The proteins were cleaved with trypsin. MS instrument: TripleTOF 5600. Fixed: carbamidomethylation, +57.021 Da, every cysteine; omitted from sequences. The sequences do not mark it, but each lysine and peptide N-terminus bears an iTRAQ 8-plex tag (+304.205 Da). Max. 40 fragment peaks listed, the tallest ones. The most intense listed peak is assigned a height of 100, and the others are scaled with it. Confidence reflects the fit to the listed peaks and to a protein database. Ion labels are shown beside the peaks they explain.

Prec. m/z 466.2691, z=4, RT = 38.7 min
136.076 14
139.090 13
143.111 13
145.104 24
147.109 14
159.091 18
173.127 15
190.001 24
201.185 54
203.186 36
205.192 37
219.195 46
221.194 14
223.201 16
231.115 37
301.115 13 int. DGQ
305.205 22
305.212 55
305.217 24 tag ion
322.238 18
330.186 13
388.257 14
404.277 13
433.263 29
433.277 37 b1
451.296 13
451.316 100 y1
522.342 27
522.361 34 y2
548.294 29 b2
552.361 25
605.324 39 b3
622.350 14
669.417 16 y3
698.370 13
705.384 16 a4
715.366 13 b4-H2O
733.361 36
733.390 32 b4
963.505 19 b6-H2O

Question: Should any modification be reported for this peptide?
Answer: The answer is no.

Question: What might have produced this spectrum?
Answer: QDGQFTVLFAK (prob. 99%)

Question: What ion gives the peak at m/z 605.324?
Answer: At m/z 605.324 the ion is b3, which denotes the first 3 residues (QDG), charge 1+.

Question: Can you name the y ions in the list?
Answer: y1, y2 and y3.